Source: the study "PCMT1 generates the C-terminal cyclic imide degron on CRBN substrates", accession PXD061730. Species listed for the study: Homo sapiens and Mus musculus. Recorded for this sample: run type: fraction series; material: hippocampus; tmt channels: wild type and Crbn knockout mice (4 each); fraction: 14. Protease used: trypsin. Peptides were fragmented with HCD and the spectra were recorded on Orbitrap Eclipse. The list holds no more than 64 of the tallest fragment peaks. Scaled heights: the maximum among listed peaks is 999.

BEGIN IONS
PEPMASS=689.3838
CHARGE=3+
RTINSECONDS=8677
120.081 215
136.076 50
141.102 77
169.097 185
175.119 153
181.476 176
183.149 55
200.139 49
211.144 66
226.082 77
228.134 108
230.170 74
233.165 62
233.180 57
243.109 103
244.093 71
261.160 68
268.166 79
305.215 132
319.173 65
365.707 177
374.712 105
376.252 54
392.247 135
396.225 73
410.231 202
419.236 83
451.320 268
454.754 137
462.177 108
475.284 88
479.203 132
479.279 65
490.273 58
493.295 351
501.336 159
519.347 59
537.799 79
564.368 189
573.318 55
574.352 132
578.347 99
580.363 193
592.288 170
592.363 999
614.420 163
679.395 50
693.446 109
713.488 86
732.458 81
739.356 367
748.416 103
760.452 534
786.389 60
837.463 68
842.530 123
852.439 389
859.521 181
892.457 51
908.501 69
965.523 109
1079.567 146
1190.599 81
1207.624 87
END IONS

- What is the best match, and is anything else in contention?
  (+304.21)-STVPAVQNLLFLC(+57.02)GSR
Estimated confidence: 99%
Alternatives: -

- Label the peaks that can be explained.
  imm(F) 120.08; PA-CO internal 141.10; PA internal 169.10; y1 175.12; VQ-CO internal 200.14; VQ internal 228.13; LF-CO internal 233.17; QN internal 243.11; LF internal 261.16; VPA internal 268.17; intact tag 305.22; y3 319.17; b1 392.25; PAVQ internal 396.23; y4-NH3 462.18; b2-H2O 475.28; y4 479.20; b2 493.30; a3 564.37; b3-H2O 574.35; y5 592.29; b3 592.36; a5 732.46; y6 739.36; b5 760.45; y7 852.44; b6 859.52; y8 965.52; y9 1079.57; y10-NH3 1190.60; y10 1207.62

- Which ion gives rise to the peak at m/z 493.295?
  The peak at m/z 493.295 is b2: the first 2 residues (ST), charge 1+.

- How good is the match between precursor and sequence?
  Since the calculated m/z is 689.3844, the error works out to -0.9 ppm.

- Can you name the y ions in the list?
  y1, y3, y4, y5, y6, y7, y8, y9 and y10.

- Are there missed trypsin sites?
  Missed cleavages: none.